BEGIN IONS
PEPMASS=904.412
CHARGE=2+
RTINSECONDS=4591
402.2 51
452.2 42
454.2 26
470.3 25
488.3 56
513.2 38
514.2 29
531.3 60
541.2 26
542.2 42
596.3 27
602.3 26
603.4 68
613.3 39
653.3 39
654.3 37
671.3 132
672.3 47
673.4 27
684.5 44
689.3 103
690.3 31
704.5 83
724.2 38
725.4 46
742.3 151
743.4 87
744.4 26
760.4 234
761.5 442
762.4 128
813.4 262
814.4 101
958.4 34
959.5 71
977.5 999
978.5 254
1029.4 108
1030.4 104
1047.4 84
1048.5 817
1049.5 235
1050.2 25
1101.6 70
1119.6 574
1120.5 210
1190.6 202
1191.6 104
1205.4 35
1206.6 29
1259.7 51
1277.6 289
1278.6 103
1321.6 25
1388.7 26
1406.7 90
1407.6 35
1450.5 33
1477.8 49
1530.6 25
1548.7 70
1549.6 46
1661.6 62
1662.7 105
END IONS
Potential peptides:
#1 SDQAESAAASEGTDEVLK [0.99]
Mods: none
Intensity explained: 86%
Source protein: Mcp protein (mcp, Q6MPC5)
Protein's organism: Bdellovibrio bacteriovorus
Order not shown by the fragments: S1-Q3, S10-E11, E15-V16
Marked peaks: 402.2 -> b4, 470.3 -> y4-H2O, 488.3 -> y4, 513.2 -> b5-H2O, 531.3 -> b5, 603.4 -> y5, 671.3 -> b7-H2O, 689.3 -> b7, 690.3 -> b7 M+1, 704.5 -> y6, 742.3 -> b8-H2O, 760.4 -> b8, 761.5 -> y7, 762.4 -> y7 M+1, 813.4 -> b9-H2O, 959.5 -> y9-H2O, 977.5 -> y9, 978.5 -> y9 M+1, 1029.4 -> b11-H2O, 1047.4 -> b11, 1048.5 -> y10, 1049.5 -> y10 M+1, 1101.6 -> y11-H2O, 1119.6 -> y11, 1120.5 -> y11 M+1, 1190.6 -> y12, 1191.6 -> y12 M+1, 1205.4 -> b13, 1206.6 -> b13 M+1, 1259.7 -> y13-H2O, 1277.6 -> y13, 1278.6 -> y13 M+1, 1388.7 -> y14-H2O, 1406.7 -> y14, 1407.6 -> y14 M+1, 1477.8 -> y15, 1530.6 -> b16-H2O, 1548.7 -> b16, 1549.6 -> b16 M+1, 1661.6 -> b17

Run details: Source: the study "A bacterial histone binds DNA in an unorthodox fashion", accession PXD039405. Experimental condition: organism: Bdellovibrio bacteriovorus; material: cells; extract: sucrose gradient top fraction (soluble cytosolic proteins); method: LTQ Orbitrap Velos, CID, 120 min stepped gradient. Digestion: trypsin. Peptides were fragmented with CID. Fragment m/z values are accurate only to about 0.5.